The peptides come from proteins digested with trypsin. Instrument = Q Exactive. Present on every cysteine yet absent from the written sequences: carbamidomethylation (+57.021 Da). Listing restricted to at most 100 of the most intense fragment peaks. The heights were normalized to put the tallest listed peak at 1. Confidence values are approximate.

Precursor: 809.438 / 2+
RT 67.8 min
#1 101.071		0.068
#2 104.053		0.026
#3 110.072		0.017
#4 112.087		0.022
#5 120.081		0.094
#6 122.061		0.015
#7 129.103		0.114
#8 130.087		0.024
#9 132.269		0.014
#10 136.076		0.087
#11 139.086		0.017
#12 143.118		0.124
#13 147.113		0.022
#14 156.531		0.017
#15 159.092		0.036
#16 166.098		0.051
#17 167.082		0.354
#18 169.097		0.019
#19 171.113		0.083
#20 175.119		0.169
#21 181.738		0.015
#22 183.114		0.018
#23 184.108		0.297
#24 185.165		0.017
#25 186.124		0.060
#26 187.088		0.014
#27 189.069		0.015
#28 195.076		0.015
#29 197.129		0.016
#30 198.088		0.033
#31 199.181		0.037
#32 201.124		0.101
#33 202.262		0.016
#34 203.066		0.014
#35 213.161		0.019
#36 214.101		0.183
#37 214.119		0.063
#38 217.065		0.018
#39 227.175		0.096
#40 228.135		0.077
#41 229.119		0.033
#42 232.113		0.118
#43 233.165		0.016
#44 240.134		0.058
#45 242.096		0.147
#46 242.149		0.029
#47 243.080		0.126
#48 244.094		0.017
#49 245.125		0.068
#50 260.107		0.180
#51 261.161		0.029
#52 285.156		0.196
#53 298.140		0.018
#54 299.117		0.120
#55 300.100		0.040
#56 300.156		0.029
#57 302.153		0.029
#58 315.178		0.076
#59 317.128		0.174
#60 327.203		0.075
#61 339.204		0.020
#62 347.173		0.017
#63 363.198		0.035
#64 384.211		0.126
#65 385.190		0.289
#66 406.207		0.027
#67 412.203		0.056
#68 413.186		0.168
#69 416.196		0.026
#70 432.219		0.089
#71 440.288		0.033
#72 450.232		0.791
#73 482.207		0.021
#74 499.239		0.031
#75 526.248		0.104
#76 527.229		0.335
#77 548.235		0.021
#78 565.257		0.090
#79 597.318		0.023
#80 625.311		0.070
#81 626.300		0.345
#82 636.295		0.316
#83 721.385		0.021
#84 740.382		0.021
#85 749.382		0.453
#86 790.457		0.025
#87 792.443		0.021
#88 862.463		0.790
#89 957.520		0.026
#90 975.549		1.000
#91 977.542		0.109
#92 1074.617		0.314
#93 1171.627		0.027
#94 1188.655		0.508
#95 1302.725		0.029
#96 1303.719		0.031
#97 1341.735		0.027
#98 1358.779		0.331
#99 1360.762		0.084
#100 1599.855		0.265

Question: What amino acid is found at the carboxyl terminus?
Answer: R, that is, arginine.

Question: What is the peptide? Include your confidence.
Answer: QMGLNVLLLADSTSR
Certainty: 0.99
Could also be: none

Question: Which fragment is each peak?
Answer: y9 = 975.549, y4 = 450.232, y8 = 862.463, y11 = 1188.655, y7 = 749.382, b6-NH3 = 626.300, b5-NH3 = 527.229, y13 = 1358.779, y6 = 636.295, y10 = 1074.617, internal GLN = 285.156, b2 = 260.107, b3 = 317.128, y1 = 175.119, b4-NH3 = 413.186, b2-H2O = 242.096, b2-NH3 = 243.080, internal GL-CO = 143.118, b3-H2O = 299.117, a2 = 232.113, b5-H2O = 526.248, internal LL = 227.175, y5 = 565.257, y4-H2O = 432.219, internal GL = 171.113, internal LN = 228.135, internal LNV = 327.203, b6-H2O = 625.311, a1 = 101.071, y2-NH3 = 245.125, internal NV = 214.119, internal NV-CO = 186.124, b4-H2O = 412.203, b3-NH3 = 300.100, internal LL-CO = 199.181, y3 = 363.198, internal LNVL = 440.288, internal LAD = 300.156, internal MGL = 302.153, y13-NH3 = 1341.735, y11-NH3 = 1171.627, imm. M = 104.053, internal MGLN = 416.196, imm. R-NH3 = 112.087, y5-NH3 = 548.235, internal VL = 213.161, internal VL-CO = 185.165, internal MG = 189.069, internal DS = 203.066

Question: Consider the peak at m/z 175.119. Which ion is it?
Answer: m/z 175.119 is due to y1, that is, the last residue (R), charge 1+.

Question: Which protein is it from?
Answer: V-type ATP synthase alpha chain (atpA, A0A0B7GVM1, Treponema phagedenis), residues 326 to 340; number of other genes with the same peptide: 1.